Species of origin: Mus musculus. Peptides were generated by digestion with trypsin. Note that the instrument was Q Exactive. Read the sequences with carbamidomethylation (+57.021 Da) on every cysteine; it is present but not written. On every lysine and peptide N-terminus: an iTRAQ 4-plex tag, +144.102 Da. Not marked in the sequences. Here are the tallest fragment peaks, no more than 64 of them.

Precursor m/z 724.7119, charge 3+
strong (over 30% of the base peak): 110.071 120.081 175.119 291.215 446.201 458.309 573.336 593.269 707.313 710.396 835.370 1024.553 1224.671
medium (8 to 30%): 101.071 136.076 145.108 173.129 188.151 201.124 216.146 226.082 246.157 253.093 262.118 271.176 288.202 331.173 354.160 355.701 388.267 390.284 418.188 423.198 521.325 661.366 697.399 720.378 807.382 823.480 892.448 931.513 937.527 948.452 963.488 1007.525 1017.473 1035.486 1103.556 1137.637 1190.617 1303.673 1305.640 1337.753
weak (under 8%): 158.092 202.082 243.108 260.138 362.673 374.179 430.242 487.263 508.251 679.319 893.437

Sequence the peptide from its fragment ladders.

The precursor appears at m/z 724.7119 with charge 3+; its neutral mass is 2171.114 Da.

y ions read from the C-terminal end; the starting point is water plus a proton (19.018):
y1 175.119: +156.101 = R
y2 288.202: +113.083 = L/I
y4 458.309: +170.107 = a gap that could be A + V, or G + L/I
y5 573.336: +115.027 = D
y6 710.396: +137.060 = H
y7 823.480: +113.084 = L/I
y8 937.527: +114.047 = N
y9 1024.553: +87.026 = S
y10 1137.637: +113.084 = L/I
y11 1224.671: +87.034 = S
y12 1337.753: +113.082 = L/I
Step from the last y ion to MH+: 834.37 = residues left unassigned

Take a proton (1.007) as the start and read the b series from the N-terminus:
b1 216.146: +215.139 = A with the terminal +144.10
b2 331.173: +115.027 = a mass that would fit D
b3 446.201: +115.028 = D
b4 593.269: +147.068 = F
b5 707.313: +114.044 = N
b6 835.370: +128.057 = Q
b7 948.452: +113.082 = L/I
b8 1035.486: +87.034 = S

These steps get as far as A<gap 115.027>DFNQLSLSNLHD<gap 170.107>LR, leaving the gaps open. L stands for leucine or isoleucine, which have the same mass.

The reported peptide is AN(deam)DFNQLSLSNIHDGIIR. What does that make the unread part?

N(deam) accounts for the 115.027 gap (calc. 115.027).
GI accounts for the 170.107 gap (calc. 170.106).
Peptide mass: 2171.109 Da (calculated).

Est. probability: 0.99
Peak labels:
mz,ion
175.119,y1
288.202,y2
458.309,y4
573.336,y5
710.396,y6
355.701,y6²⁺
823.480,y7
937.527,y8
1024.553,y9
1137.637,y10
1224.671,y11
1337.753,y12
216.146,b1
331.173,b2
446.201,b3
593.269,b4
707.313,b5
835.370,b6
948.452,b7
1035.486,b8
158.092,y1-NH3
271.176,y2-NH3
1007.525,y9-NH3
1017.473,b8-H2O
188.151,a1
679.319,a5
173.129,LS-CO internal
201.124,LS internal
202.082,SN internal
243.108,NQ internal
253.093,HD internal
262.118,FN internal
423.198,IHDG internal
101.071,immonium Q
110.071,immonium H
120.081,immonium F
145.108,whole tag